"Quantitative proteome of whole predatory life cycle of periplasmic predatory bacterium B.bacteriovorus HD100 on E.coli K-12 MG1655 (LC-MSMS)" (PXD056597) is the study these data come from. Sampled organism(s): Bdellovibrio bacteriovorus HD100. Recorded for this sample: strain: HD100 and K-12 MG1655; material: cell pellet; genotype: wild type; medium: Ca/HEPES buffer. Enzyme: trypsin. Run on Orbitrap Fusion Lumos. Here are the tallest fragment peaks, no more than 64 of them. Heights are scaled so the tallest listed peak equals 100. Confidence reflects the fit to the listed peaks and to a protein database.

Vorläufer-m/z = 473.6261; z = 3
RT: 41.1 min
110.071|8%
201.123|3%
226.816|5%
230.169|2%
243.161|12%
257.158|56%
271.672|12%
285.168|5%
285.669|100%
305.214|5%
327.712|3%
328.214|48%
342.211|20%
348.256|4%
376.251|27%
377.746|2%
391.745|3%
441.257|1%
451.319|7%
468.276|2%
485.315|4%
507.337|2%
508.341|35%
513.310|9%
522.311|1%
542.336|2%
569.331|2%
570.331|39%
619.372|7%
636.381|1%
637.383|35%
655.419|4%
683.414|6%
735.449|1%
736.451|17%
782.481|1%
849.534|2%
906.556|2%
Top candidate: (+304.21)-AHGIVEGK(+304.21) (very strong, 99%)
Modified residues: a TMTpro tag on the N-terminus and a TMTpro tag on K8; Precursor error: +1.8 ppm; Matched intensity: 79%; Bond coverage: 7 of 7; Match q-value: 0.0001; From protein: Cell shape-determining protein MreC (mreC, Q6MKE1); Position in protein: 227-234; Protein's organism: Bdellovibrio bacteriovorus; Measured neutral mass: 1417.856 Da; Residues whose order the peaks leave open: none
Identified fragments:
mz,ion
451.319,y1
508.341,y2
637.383,y3
736.451,y4
849.534,y5
906.556,y6
522.311,y7(2+)
376.251,b1
513.310,b2
257.158,b2(2+)
570.331,b3
285.669,b3(2+)
683.414,b4
342.211,b4(2+)
782.481,b5
391.745,b5(2+)
619.372,y3-H2O
348.256,a1
485.315,a2
542.336,a3
655.419,a4
110.071,immonium H
305.214,intact tag